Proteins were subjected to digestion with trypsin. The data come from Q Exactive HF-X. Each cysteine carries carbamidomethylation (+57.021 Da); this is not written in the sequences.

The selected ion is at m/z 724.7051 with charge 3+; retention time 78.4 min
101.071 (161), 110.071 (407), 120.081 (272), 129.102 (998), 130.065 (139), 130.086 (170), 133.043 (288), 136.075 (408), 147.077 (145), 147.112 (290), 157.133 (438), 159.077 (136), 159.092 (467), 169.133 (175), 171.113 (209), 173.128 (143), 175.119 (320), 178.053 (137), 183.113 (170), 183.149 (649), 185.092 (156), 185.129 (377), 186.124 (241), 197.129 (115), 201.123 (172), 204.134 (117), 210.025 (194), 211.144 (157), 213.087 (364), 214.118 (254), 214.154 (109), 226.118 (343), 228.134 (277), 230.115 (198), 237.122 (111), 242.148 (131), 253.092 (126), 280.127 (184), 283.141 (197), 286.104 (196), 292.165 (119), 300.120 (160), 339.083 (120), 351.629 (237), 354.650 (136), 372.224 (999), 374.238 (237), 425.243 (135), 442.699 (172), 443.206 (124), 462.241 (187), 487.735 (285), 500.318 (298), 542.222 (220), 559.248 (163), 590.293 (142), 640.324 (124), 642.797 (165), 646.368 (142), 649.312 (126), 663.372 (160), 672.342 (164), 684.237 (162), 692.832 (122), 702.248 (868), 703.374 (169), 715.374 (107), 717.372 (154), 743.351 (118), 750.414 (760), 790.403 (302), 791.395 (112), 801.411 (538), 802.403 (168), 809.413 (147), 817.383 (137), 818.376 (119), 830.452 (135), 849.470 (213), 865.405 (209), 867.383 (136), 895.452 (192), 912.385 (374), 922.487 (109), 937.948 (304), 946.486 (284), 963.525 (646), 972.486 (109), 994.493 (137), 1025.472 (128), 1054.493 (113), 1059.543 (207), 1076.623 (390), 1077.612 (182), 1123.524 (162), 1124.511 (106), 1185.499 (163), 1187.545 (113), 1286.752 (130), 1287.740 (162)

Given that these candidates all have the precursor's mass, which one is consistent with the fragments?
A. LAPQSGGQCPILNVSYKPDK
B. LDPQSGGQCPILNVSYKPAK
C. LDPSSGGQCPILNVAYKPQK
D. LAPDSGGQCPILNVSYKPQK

D - LAPDSGGQCPILNVSYKPQK.

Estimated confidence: 0.99
Peak assignments:
- imm Q, 101.071
- y1-H2O+, 129.102
- y1-NH3+, 130.086
- imm C(cam), 133.043
- imm Y, 136.075
- y1+, 147.112
- a2+, 157.133
- b2+, 185.129
- y4-NH3++, 242.148
- internal PDS, 300.120
- y3+, 372.224
- y7++, 425.243
- y4+, 500.318
- internal PDSGGQ, 542.222
- y5-NH3+, 646.368
- y5+, 663.372
- y12-NH3++, 715.374
- y6+, 750.414
- y7+, 849.470
- y8-NH3+, 946.486
- y8+, 963.525
- y18++, 994.493
- y9+, 1076.623
- y11+, 1286.752